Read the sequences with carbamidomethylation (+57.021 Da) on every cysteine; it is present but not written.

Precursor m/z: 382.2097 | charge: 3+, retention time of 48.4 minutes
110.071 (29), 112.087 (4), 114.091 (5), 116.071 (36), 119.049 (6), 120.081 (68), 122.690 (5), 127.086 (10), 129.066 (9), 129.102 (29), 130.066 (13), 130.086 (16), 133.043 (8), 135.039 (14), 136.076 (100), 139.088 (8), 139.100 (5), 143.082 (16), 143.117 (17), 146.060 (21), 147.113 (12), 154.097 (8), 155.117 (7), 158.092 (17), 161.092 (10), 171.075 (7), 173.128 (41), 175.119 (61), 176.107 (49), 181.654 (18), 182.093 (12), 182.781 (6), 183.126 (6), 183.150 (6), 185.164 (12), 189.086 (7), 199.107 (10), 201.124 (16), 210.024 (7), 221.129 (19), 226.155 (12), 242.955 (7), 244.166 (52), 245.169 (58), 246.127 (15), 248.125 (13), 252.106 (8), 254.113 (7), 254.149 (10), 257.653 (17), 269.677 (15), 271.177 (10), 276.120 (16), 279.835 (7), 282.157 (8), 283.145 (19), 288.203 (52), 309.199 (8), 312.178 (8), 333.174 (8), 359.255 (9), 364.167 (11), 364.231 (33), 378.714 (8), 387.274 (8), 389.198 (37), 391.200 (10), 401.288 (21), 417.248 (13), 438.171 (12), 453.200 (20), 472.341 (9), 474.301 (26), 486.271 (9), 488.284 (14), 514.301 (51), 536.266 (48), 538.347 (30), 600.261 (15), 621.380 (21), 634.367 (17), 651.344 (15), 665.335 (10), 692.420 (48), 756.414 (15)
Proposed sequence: STTVAM[Oxidation]HLLR
Match probability: 0.99
Modifications: oxidation on M6
Precursor error: +0.2 ppm
Source protein: CinA-like protein (cinA, P9WPE3)
Organism: Mycobacterium tuberculosis
Neutral mass: 1143.607 Da
Order not shown by the fragments: S1-T2, T3-V4, A5-M6
Peaks accounted for:
* 110.07 = immonium H
* 112.09 = immonium R-NH3
* 158.09 = y1-NH3
* 161.09 = a2
* 171.08 = b2-H2O
* 175.12 = y1
* 189.09 = b2
* 269.68 = y4²⁺
* 271.18 = y2-NH3
* 288.20 = y2
* 378.71 = y6²⁺
* 389.20 = b4
* 401.29 = y3
* 538.35 = y4
* 621.38 = y5-CH4SO
* 692.42 = y6-CH4SO
* 756.41 = y6

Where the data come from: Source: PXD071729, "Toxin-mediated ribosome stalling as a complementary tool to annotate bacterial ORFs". Derived from Mycobacterium tuberculosis H37Rv. enzyme=trypsin. Mass spectrometer: Orbitrap Eclipse.